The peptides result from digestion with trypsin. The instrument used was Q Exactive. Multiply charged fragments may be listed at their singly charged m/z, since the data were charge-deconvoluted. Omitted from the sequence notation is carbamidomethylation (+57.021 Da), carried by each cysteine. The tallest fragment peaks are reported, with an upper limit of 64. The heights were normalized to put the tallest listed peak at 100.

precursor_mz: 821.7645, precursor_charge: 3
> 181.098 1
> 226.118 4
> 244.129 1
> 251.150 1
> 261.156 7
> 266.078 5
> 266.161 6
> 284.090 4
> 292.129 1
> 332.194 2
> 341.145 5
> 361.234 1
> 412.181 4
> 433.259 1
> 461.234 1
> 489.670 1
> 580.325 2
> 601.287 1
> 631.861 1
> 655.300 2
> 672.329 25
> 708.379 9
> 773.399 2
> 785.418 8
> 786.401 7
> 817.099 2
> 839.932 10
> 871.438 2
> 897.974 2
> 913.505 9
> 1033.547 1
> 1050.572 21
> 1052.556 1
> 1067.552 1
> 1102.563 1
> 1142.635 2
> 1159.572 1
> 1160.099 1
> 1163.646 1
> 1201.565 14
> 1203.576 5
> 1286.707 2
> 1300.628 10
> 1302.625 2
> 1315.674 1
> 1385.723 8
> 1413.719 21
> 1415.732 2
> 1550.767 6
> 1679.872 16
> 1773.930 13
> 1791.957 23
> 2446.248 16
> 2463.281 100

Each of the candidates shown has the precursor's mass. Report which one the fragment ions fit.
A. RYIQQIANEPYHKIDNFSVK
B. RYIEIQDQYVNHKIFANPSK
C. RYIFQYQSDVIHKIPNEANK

Best fit: C
Matched b and y fragment ions: 1 for A, 2 for B and 20 for C.

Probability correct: 99%
Peaks accounted for: 261.156 (y2), 332.194 (y3), 461.234 (y4), 672.329 (y6), 785.418 (y7), 913.505 (y8), 1050.572 (y9), 1163.646 (y10), 631.861 (y11^2), 433.259 (b3), 580.325 (b4), 708.379 (b5), 871.438 (b6), 1201.565 (b9), 601.287 (b9^2), 1300.628 (b10), 1413.719 (b11), 1550.767 (b12), 839.932 (b13^2), 1791.957 (b14), 244.129 (y2-17), 655.300 (y6-17), 1033.547 (y9-17), 1773.930 (b14-18), 1385.723 (a11), 2463.281 (prec), 251.150 (int(IH)), 266.161 (int(HK)), 292.129 (int(QY)), 341.145 (int(PNE)), 412.181 (int(PNEA))